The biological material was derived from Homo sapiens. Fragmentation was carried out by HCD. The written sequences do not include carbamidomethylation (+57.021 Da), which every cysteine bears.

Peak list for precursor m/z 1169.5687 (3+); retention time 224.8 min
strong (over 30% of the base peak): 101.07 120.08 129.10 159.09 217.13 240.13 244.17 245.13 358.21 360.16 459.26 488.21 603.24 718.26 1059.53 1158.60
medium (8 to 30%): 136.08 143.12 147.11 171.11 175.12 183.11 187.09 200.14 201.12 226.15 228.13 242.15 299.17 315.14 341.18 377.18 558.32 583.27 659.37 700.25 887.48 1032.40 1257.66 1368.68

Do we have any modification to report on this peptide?
Nope.

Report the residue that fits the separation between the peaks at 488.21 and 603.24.
Here the gap is 115.03, a match for aspartate (D) with its residue mass of 115.03.

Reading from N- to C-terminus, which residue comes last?
Residue: lysine (K).

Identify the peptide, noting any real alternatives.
{"PFDQDDWGAWQKFTASAGIQVVGDDLTVTNPK": "99%"}

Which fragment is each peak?
147.11 is y1 | 244.17 is y2 | 358.21 is y3 | 459.26 is y4 | 558.32 is y5 | 659.37 is y6 | 887.48 is y8 | 1059.53 is y10 | 1158.60 is y11 | 1257.66 is y12 | 245.13 is b2 | 360.16 is b3 | 488.21 is b4 | 603.24 is b5 | 718.26 is b6 | 1032.40 is b9 | 129.10 is y1-H2O | 226.15 is y2-H2O | 341.18 is y3-NH3 | 1368.68 is y13-NH3 | 700.25 is b6-H2O | 217.13 is a2 | 143.12 is internal GI-CO | 171.11 is internal GI | 183.11 is internal TV-H2O | 200.14 is internal QV-CO | 201.12 is internal TV | 228.13 is internal QV | 242.15 is internal IQ | 299.17 is internal GIQ | 315.14 is internal WQ | 101.07 is Q immonium | 120.08 is F immonium | 159.09 is W immonium